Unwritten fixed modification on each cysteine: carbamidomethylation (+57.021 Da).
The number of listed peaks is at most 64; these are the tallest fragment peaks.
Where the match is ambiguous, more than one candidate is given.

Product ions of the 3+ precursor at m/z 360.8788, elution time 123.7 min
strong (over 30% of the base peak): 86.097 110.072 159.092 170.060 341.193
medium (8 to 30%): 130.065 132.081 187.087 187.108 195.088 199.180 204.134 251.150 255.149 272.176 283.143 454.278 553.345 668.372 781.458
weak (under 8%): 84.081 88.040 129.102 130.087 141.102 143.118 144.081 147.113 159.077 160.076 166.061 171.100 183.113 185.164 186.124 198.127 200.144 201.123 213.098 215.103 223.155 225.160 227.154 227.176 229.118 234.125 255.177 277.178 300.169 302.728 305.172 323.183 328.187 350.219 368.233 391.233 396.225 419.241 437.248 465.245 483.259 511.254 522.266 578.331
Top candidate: WILDVLHGK (99%)
Modifications: none | Theoretical neutral mass: 1079.6128 Da | Precursor mass error: +1.7 ppm | Intensity explained: 66% | Bonds covered: 7 of 8 | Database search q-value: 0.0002 | Taxon: Caenorhabditis elegans | Stretches of unproven order: W1-I2
Explained peaks: 147.113 -> y1 +K; 204.134 -> y2 +G; 341.193 -> y3 +H; 171.100 -> y3++; 454.278 -> y4 +L; 553.345 -> y5 +V; 277.178 -> y5++; 668.372 -> y6 +D; 781.458 -> y7 +L; 391.233 -> y7++; 300.169 -> b2 +WI; 129.102 -> y1-H2O; 130.087 -> y1-NH3; 186.124 -> y2-H2O; 187.108 -> y2-NH3; 323.183 -> y3-H2O; 437.248 -> y4-NH3; 272.176 -> a2; 195.088 -> int(HG); 199.180 -> int(IL-CO); 201.123 -> int(LD-CO); 215.103 -> int(DV); 223.155 -> int(LH-CO); 227.176 -> int(IL); 229.118 -> int(LD); 251.150 -> int(LH); 328.187 -> int(LDV); 350.219 -> int(VLH); 465.245 -> int(DVLH); 84.081 -> immonium K-NH3; 86.097 -> immonium L/I; 88.040 -> immonium D; 110.072 -> immonium H; 159.092 -> immonium W

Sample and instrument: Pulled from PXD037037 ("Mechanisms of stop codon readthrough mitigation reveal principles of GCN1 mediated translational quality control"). Organisms in this study: Caenorhabditis elegans and Homo sapiens. The protease used was trypsin. MS instrument: Q Exactive HF | fragmentation: HCD.